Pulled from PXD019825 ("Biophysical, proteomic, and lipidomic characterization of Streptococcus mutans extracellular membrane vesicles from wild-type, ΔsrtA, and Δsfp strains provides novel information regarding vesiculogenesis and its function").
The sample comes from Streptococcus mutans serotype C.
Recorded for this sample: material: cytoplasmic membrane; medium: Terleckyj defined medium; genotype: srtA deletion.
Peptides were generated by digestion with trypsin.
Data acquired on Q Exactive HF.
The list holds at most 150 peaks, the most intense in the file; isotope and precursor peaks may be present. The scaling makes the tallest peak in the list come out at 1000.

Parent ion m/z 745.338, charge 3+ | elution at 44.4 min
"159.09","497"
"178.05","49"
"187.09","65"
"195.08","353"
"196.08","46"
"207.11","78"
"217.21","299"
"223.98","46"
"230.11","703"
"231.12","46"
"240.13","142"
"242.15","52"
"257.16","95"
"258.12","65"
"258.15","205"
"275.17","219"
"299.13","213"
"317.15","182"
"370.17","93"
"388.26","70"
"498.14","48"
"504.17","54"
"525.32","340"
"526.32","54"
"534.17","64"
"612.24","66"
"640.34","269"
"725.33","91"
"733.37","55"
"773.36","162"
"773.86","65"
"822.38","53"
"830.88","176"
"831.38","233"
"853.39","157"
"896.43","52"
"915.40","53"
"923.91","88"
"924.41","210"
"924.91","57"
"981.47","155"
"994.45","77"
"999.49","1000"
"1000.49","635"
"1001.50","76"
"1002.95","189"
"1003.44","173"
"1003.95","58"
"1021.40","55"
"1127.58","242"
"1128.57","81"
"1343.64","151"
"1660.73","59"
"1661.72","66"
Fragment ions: immonium W = 159.09 | b2 = 230.11 | b2+i = 231.12 | internal LQ = 242.15 | y2-H2O = 257.16 | y2-NH3 = 258.15 | y2 = 275.17 | b3-H2O = 299.13 | b3 = 317.15 | b4-H2O = 370.17 | y3 = 388.26 | internal WN[Deamidated]SD = 504.17 | y4 = 525.32 | y4+i = 526.32 | internal PFDDH = 612.24 | y5 = 640.34 | y13(2+) = 773.36 | y13(2+)+i = 773.86 | y14-NH3(2+) = 822.38 | y14(2+) = 830.88 | y14(2+)+i = 831.38 | y15-NH3(2+) = 915.40 | y15(2+) = 923.91 | y8-H2O = 981.47 | y17-NH3(2+) = 994.45 | y8 = 999.49 | y8+i = 1000.49 | y8+2i = 1001.50 | y17(2+) = 1002.95 | y17(2+)+i = 1003.44 | y17(2+)+2i = 1003.95 | y9 = 1127.58 | y9+i = 1128.57 | y11 = 1343.64 | y14 = 1660.73
Shortlist:
1. TQSAWN[Deamidated]SDSEKPFDDHLQK	99%
Modified residues: deamidation on N6 | Calculated mass: 2232.9924 Da | Explained intensity: 78% | Residues whose order the peaks leave open: T1-Q2, S7-D8, S9-E10, P12-D14, Q18-K19